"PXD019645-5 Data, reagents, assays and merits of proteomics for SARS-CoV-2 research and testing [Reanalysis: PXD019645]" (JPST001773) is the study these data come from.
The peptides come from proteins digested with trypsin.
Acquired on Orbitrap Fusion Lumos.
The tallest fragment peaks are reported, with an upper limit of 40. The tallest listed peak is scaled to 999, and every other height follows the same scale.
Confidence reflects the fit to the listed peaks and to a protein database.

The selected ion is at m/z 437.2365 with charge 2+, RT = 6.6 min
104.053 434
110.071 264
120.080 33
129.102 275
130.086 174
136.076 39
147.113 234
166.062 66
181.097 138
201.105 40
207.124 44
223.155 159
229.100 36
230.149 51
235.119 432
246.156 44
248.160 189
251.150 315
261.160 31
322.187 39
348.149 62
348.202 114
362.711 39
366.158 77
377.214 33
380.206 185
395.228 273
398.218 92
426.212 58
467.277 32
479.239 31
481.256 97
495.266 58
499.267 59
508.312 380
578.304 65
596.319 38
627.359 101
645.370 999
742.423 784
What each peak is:
104.05 imm M
110.07 imm H
120.08 imm F
129.10 y1-H2O+
130.09 y1-NH3+
147.11 y1+
201.11 a2+
207.12 internal-PH-CO
223.16 internal-HL-CO
229.10 b2+
230.15 y2-H2O+
235.12 internal-PH
248.16 y2+
251.15 internal-HL
261.16 internal-LF
348.15 b3-H2O+
348.20 internal-PHL
362.71 y6-H2O++
366.16 b3+
377.21 y3-H2O+
395.23 y3+
398.22 internal-HLF
479.24 b4+
495.27 internal-PHLF
499.27 internal-HLFT
508.31 y4+
596.32 internal-PHLFT
627.36 y5-H2O+
645.37 y5+
742.42 y6+
Call: MPHLFTK [very high, 99%]
PTMs: none | Chemical formula: C41H64N10O9S | Precursor error: +0.7 ppm | Explained intensity: 88% | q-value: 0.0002